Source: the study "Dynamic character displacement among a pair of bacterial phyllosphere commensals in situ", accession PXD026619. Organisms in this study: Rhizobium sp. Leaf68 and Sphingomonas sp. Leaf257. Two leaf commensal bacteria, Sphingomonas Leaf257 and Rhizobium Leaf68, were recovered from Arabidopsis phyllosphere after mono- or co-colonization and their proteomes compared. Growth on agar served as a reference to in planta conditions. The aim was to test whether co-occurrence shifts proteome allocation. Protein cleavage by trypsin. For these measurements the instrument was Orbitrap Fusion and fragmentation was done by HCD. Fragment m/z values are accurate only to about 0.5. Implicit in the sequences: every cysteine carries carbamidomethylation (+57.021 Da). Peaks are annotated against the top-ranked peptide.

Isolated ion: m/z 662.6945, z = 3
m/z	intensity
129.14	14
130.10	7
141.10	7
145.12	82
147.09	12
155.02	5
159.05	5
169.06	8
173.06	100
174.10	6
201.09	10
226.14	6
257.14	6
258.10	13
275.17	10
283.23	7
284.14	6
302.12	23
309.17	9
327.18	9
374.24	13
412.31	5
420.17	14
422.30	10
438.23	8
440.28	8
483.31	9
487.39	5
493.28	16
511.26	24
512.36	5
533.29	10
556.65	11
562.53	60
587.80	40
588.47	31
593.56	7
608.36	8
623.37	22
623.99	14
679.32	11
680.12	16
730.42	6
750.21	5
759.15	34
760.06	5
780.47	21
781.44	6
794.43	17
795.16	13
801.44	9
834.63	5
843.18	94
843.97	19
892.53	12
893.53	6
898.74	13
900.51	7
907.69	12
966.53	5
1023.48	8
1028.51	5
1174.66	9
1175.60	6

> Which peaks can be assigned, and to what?
b2+ at 173.06, y17++ at 843.18, a2+ at 145.12, y17+++ at 562.53, y11++ at 587.80, y15++ at 759.15, y9++ at 511.26, b3+ at 302.12, y12++ at 623.37, y16++ or b9-H2O+ at 794.43, y13++ at 680.12, y2-NH3+ at 258.10, y3+ at 374.24, y8+ at 892.53, y18++ at 907.69, y1+ at 147.09, y2+ at 275.17, y11+ at 1174.66, y14++ at 730.42, y2-H2O+ at 257.14, y11+ iso1 at 1175.60, y8+ iso1 at 893.53, y4+ at 487.39, b2-H2O+ at 155.02, b11+ at 966.53

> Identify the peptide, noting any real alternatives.
TAEPAGTLAPGKGNSFIVQK (99%)

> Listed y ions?
y1, y2, y3, y4, y8, y9, y11, y12, y13, y14, y15, y17 and y18.

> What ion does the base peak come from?
At m/z 173.06: b2+, corresponding to the first 2 residues (TA), charge 1+.

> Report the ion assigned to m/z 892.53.
Peak at m/z 892.53, assigned y8+: the last 8 residues (GNSFIVQK), charge 1+.

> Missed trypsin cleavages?
1, after K12.